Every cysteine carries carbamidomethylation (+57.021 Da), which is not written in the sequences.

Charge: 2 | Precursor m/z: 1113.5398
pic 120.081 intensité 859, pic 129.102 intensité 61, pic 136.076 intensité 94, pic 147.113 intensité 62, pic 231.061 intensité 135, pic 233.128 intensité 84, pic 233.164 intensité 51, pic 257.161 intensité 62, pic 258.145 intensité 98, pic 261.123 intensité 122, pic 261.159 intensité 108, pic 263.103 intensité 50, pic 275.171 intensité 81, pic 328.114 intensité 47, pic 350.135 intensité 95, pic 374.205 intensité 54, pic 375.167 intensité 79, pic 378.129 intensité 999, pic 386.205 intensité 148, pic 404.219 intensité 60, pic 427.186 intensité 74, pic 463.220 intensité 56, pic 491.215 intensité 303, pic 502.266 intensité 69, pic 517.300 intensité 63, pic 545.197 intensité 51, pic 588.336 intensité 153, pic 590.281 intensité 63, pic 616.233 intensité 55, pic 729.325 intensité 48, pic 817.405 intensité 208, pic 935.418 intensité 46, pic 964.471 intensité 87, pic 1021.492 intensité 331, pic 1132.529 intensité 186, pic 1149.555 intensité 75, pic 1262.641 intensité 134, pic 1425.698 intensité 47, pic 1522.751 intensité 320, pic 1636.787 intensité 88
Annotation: y1 = 147.113, y2 = 275.171, y3 = 404.219, y4 = 517.300, y5 = 588.336, y8 = 817.405, y9 = 964.471, y10 = 1021.492, y11 = 1149.555, y12 = 1262.641, y13 = 1425.698, y14 = 1522.751, y15 = 1636.787, b2 = 231.061, b3 = 378.129, b4 = 491.215, b5 = 590.281, y1-18 = 129.102, y2-18 = 257.161, y2-17 = 258.145, y3-18 = 386.205, y11-17 = 1132.529, a3 = 350.135, a4 = 463.220, int PY-28 = 233.128, int FL-28 = 233.164, int PY = 261.123, int FL = 261.159, int DF = 263.103, int PYL = 374.205, int NPY = 375.167, int PYLQ = 502.266, Imm-F = 120.081, Imm-Y = 136.076
Matches: {"DDFLVNPYLQGFGGDALEQK": "99%"}
Modified residues: none | Error: +0.4 ppm | Matched intensity: 94% | Bond coverage: 16 of 19 | Measured neutral mass: 2225.065 Da | Order taken from the database: G13-D15

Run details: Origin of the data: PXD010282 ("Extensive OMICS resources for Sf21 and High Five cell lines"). Species listed for the study: Spodoptera frugiperda and Trichoplusia ni. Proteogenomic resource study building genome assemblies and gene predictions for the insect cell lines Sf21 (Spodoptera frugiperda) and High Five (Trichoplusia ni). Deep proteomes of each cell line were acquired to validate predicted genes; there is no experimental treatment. The sample: strain: Sf21; material: cells; extract: tryptic peptides, high pH reversed-phase prefractionated; method: MaxQuant Andromeda peak list, HCD FTMS. Proteins were subjected to digestion with trypsin. Fragment m/z values are singly charged equivalents where a charge could be assigned, and as recorded otherwise.